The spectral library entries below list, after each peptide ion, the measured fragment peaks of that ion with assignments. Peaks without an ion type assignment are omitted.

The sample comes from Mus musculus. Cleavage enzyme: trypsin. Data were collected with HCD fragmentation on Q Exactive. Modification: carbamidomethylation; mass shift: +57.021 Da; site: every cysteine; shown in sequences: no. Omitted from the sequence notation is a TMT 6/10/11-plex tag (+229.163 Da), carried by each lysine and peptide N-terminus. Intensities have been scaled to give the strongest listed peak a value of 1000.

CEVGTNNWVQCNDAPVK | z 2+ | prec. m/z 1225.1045
159.092 Th, 61 <imm. W>
230.170 Th, 840 <whole tag>
359.249 Th, 35 <y1-NH3>
362.206 Th, 293 <a1>
376.276 Th, 1000 <y1>
390.108 Th, 45 <int CND>
390.201 Th, 418 <b1>
475.345 Th, 116 <y2>
491.249 Th, 322 <a2>
519.244 Th, 826 <b2>
572.397 Th, 896 <y3>
590.317 Th, 165 <a3>
618.312 Th, 325 <b3>
625.423 Th, 34 <y4-H2O>
643.434 Th, 816 <y4>
675.333 Th, 160 <b4>
748.386 Th, 48 <a5>
758.370 Th, 40 <b5-H2O>
758.462 Th, 49 <y5>
776.382 Th, 87 <b5>
872.417 Th, 20 <b6-H2O>
872.503 Th, 41 <y6>
890.424 Th, 122 <b6>
976.470 Th, 26 <a7>
986.454 Th, 24 <b7-H2O>
1004.467 Th, 220 <b7>
1032.538 Th, 58 <y7>
1143.561 Th, 36 <y8-NH3>
1160.597 Th, 47 <y8>
1162.551 Th, 68 <a8>
1190.544 Th, 71 <b8>
1259.660 Th, 26 <y9>
1260.660 Th, 31 <y9+i>
1289.616 Th, 59 <b9>
1417.666 Th, 21 <b10>
Probability: 0.99

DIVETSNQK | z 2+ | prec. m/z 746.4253
102.055 Th, 20 <imm. E>
230.171 Th, 1000 <whole tag>
317.204 Th, 32 <a1>
345.198 Th, 748 <b1>
376.276 Th, 312 <y1>
430.287 Th, 188 <a2>
458.282 Th, 392 <b2>
487.303 Th, 136 <y2-NH3>
504.336 Th, 86 <y2>
529.357 Th, 31 <a3>
557.351 Th, 228 <b3>
618.378 Th, 82 <y3>
658.401 Th, 20 <a4>
686.392 Th, 187 <b4>
705.412 Th, 84 <y4>
737.415 Th, 80 <precursor-H2O²⁺>
737.917 Th, 122 <precursor-NH3²⁺>
787.439 Th, 63 <b5>
806.458 Th, 152 <y5>
917.489 Th, 21 <y6-H2O>
935.498 Th, 115 <y6>
988.512 Th, 34 <b7>
1034.567 Th, 71 <y7>
Probability: 0.99

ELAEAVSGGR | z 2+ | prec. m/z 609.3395
112.087 Th, 119 <imm. R-NH3>
157.109 Th, 23 <y1-H2O>
157.134 Th, 23 <int LA-CO>
158.093 Th, 367 <y1-NH3>
175.119 Th, 345 <y1>
185.129 Th, 61 <int LA>
201.087 Th, 57 <int AE>
202.083 Th, 46 <int SGG>
215.114 Th, 113 <y2-NH3>
230.171 Th, 1000 <whole tag>
232.141 Th, 23 <y2>
272.124 Th, 53 <int AEA>
272.136 Th, 155 <y3-NH3>
289.162 Th, 46 <y3>
331.218 Th, 393 <a1>
358.184 Th, 27 <y4-H2O>
359.168 Th, 190 <y4-NH3>
359.213 Th, 600 <b1>
376.193 Th, 91 <y4>
385.208 Th, 74 <int LAEA>
444.303 Th, 111 <a2>
472.297 Th, 368 <b2>
475.263 Th, 58 <y5>
543.335 Th, 241 <b3>
546.301 Th, 359 <y6>
600.331 Th, 109 <precursor-H2O²⁺>
644.382 Th, 55 <a4>
672.378 Th, 511 <b4>
675.342 Th, 95 <y7>
715.417 Th, 44 <a5>
743.414 Th, 543 <b5>
746.379 Th, 177 <y8>
814.489 Th, 58 <a6>
842.484 Th, 140 <b6>
859.464 Th, 273 <y9>
911.505 Th, 24 <b7-H2O>
929.517 Th, 23 <b7>
986.531 Th, 23 <b8>
Probability: 0.99